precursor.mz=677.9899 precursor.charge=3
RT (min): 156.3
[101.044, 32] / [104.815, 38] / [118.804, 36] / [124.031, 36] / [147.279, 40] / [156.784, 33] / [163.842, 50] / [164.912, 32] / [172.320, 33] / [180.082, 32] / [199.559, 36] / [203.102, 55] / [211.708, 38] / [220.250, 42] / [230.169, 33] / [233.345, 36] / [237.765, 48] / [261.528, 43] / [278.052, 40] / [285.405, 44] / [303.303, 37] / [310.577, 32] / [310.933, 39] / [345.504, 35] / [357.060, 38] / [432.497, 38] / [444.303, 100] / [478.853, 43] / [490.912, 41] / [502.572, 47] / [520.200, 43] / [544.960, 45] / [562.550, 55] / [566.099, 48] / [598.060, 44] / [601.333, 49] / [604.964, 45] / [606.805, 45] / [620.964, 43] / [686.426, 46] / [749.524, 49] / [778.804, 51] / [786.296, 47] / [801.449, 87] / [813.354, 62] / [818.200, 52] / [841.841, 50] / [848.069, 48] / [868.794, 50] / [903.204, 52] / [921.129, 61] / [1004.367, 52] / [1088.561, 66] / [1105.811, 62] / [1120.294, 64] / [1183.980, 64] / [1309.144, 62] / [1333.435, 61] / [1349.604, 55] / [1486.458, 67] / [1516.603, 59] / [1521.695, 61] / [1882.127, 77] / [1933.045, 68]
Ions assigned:
230.17,intact tag
444.30,b2
686.43,b4
801.45,b5
813.35,y6
1088.56,b8
Best candidate: [+229.1629]-LTLEDGTEMTC[+57.0215]EFTR
ID confidence: 90%
Molecular formula: C82[13C]4H139N20[15N]O31S2
Mass error: -0.6 ppm
From protein: Uncharacterized protein (MGAL_10B067292, A0A8B6BK61)
Measured neutral mass: 2030.948 Da
Residues whose order the peaks leave open: L1-T2, L3-E4, G6-E8, T10-R15

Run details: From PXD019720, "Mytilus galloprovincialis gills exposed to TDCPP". The sample was prepared from Mytilus galloprovincialis. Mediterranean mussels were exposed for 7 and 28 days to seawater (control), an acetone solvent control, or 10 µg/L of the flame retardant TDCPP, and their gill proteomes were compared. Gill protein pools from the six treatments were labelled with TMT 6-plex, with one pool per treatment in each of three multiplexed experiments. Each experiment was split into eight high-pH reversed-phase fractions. Sample details: run type: fraction series; material: gills; mixed conditions: control, solvent control (acetone) and TDCPP 10 µg/L at 7 and 28 days; extract: high pH reversed-phase peptide fraction; fraction: fraction 3. Enzyme used for proteolysis: trypsin. The mass spectrometer was LTQ Orbitrap Elite.